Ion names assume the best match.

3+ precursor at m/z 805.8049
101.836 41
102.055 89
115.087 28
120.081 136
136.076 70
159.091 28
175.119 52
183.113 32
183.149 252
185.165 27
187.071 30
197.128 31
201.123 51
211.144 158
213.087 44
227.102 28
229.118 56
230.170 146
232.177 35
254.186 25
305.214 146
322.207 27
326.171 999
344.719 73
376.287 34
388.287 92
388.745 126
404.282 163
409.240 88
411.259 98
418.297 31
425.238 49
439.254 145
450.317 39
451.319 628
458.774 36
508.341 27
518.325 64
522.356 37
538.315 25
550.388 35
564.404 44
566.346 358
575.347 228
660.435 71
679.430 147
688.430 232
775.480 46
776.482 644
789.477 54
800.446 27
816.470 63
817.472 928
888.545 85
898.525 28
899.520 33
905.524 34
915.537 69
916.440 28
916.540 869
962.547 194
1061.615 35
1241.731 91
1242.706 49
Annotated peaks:
102.055,E immonium
183.149,int PL-CO
187.071,int GE
197.128,int VP
201.123,int EV-CO
211.144,int PL
227.102,int EP
229.118,int EV
305.214,intact tag
326.171,int EVP
376.287,a1+
388.745,y4++
404.282,b1+
425.238,int VPLD
439.254,int IEVP
451.319,y1+
518.325,b2+
566.346,y2+
575.347,b3+
660.435,a4+
679.430,y3+
688.430,b4+
776.482,y4+
789.477,a5+
800.446,b5-NH3+
817.472,b5+
888.545,a6+
898.525,b6-H2O+
899.520,b6-NH3+
905.524,y5+
916.540,b6+
962.547,y6+
1061.615,y7+
Best match: (tmtpro)-VNGIEVPLDLVGEPLDK(tmtpro) (99%)
Mods: a TMTpro tag on the N-terminus and a TMTpro tag on K17
Calculated monoisotopic mass: 2414.3918 Da
Precursor error: +0.5 ppm
Share of listed intensity explained: 81%
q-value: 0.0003
Order taken from the database: P7-L10

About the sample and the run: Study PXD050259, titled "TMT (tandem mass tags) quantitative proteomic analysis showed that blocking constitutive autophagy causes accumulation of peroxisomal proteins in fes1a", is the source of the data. Material from Arabidopsis thaliana was analysed. Recorded for this sample: material: seedlings; medium: MS solid medium. Digested with trypsin. These are HCD spectra acquired on Q Exactive HF.